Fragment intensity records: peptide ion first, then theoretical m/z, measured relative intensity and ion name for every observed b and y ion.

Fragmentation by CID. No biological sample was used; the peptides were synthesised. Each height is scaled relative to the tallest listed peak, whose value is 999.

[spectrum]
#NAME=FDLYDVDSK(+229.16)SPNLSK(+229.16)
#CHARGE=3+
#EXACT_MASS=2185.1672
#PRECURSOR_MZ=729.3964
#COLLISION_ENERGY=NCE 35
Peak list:
    {263.103, 20} b(2)
    {345.721, 20} y(4) 2+
    {376.276, 300} y(1)
    {394.247, 230} y(5) 2+
    {437.763, 60} y(6) 2+
    {463.308, 360} y(2)
    {539.250, 50} b(4)
    {576.392, 200} y(3)
    {616.392, 200} y(7) 2+
    {654.277, 120} b(5)
    {656.835, 320} b(9) 2+
    {659.908, 390} y(8) 2+
    {690.435, 130} y(4)
    {700.351, 629} b(10) 2+
    {717.422, 599} y(9) 2+
    {748.877, 30} b(11) 2+
    {753.345, 120} b(6)
    {766.956, 320} y(10) 2+
    {787.488, 999} y(5)
    {805.899, 110} b(12) 2+
    {824.470, 579} y(11) 2+
    {862.441, 190} b(13) 2+
    {868.372, 100} b(7)
    {874.520, 569} y(6)
    {905.957, 370} b(14) 2+
    {955.404, 40} b(8)
    {962.543, 50} y(13) 2+
    {1312.662, 40} b(9)
    {1399.694, 130} b(10)

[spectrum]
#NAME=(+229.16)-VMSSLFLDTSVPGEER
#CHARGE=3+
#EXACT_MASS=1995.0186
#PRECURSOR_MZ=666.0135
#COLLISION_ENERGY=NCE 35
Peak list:
    {294.143, 12} y(5) 2+
    {304.162, 24} y(2)
    {343.677, 12} y(6) 2+
    {460.279, 12} b(2)
    {490.226, 36} y(4)
    {547.311, 24} b(3)
    {551.772, 12} y(10) 2+
    {587.278, 999} y(5)
    {625.307, 59} y(11) 2+
    {634.343, 274} b(4)
    {686.347, 155} y(6)
    {725.365, 12} y(13) 2+
    {747.427, 83} b(5)
    {773.379, 95} y(7)
    {874.427, 36} y(8)
    {894.496, 107} b(6)
    {989.453, 36} y(9)
    {1007.580, 36} b(7)
    {1122.607, 12} b(8)

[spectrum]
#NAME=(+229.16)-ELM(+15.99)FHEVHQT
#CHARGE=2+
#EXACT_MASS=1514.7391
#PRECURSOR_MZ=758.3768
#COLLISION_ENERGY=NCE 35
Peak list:
    {248.124, 70} y(2)
    {359.213, 30} b(1)
    {385.183, 150} y(3)
    {452.233, 20} b(5) 2+
    {472.297, 10} b(2)
    {484.251, 60} y(4)
    {516.755, 50} b(6) 2+
    {566.289, 60} b(7) 2+
    {613.294, 40} y(5)
    {619.332, 20} b(3)
    {634.818, 529} b(8) 2+
    {698.848, 999} b(9) 2+
    {750.353, 150} y(6)
    {766.401, 20} b(4)
    {897.421, 20} y(7)
    {903.460, 80} b(5)
    {1032.502, 170} b(6)
    {1044.457, 10} y(8)
    {1131.571, 270} b(7)
    {1268.630, 50} b(8)

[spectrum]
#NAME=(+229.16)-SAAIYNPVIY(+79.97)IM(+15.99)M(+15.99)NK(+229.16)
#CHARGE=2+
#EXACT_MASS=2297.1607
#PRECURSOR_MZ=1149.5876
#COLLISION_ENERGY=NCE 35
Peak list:
    {376.276, 100} y(1)
    {388.239, 110} b(2)
    {459.276, 290} b(3)
    {490.319, 50} y(2)
    {572.361, 440} b(4)
    {627.297, 10} y(7) 2+
    {637.354, 40} y(3)
    {725.358, 20} y(9) 2+
    {735.424, 440} b(5)
    {782.379, 20} y(10) 2+
    {784.389, 80} y(4)
    {849.467, 999} b(6)
    {897.474, 90} y(5)
    {920.453, 40} y(12) 2+
    {946.520, 70} b(7)
    {991.490, 20} y(14) 2+
    {1045.588, 430} b(8)
    {1140.503, 70} y(6)
    {1158.672, 180} b(9)
    {1253.587, 130} y(7)
    {1352.656, 60} y(8)
    {1401.702, 130} b(10)
    {1449.708, 519} y(9)
    {1514.786, 110} b(11)
    {1563.751, 200} y(10)
    {1661.821, 40} b(12)
    {1726.815, 150} y(11)
    {1808.857, 10} b(13)
    {1839.899, 60} y(12)
    {1910.936, 30} y(13)
    {1922.900, 50} b(14)
    {1981.973, 20} y(14)

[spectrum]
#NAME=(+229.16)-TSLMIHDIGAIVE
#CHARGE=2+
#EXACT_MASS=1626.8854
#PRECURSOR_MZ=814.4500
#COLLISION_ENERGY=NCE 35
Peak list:
    {431.250, 10} y(4)
    {456.762, 30} b(6) 2+
    {514.276, 110} b(7) 2+
    {549.287, 10} y(10) 2+
    {570.818, 200} b(8) 2+
    {599.329, 230} b(9) 2+
    {601.356, 20} y(6)
    {634.847, 999} b(10) 2+
    {649.345, 30} y(12) 2+
    {662.374, 30} b(4)
    {691.389, 869} b(11) 2+
    {716.383, 30} y(7)
    {740.923, 500} b(12) 2+
    {775.459, 60} b(5)
    {853.441, 20} y(8)
    {912.517, 50} b(6)
    {966.525, 10} y(9)
    {1027.544, 50} b(7)
    {1097.566, 10} y(10)
    {1140.628, 40} b(8)
    {1268.687, 10} b(10)
    {1297.682, 10} y(12)
    {1381.771, 10} b(11)

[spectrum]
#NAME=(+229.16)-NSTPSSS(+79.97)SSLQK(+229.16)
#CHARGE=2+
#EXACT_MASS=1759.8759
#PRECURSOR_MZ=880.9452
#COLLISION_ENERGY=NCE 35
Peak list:
    {344.213, 280} b(1)
    {376.276, 779} y(1)
    {431.245, 220} b(2)
    {479.744, 80} y(6) 2+
    {504.334, 330} y(2)
    {523.260, 20} y(7) 2+
    {532.293, 779} b(3)
    {566.776, 130} y(8) 2+
    {617.418, 270} y(3)
    {629.346, 150} b(4)
    {665.826, 60} y(10) 2+
    {704.450, 290} y(4)
    {709.342, 120} y(11) 2+
    {716.378, 140} b(5)
    {791.482, 999} y(5)
    {803.410, 450} b(6)
    {958.481, 160} y(6)
    {970.408, 40} b(7)
    {1045.513, 20} y(7)
    {1057.440, 40} b(8)
    {1132.545, 250} y(8)
    {1144.472, 110} b(9)
    {1229.598, 799} y(9)
    {1257.556, 20} b(10)
    {1330.645, 70} y(10)
    {1385.615, 220} b(11)
    {1417.677, 70} y(11)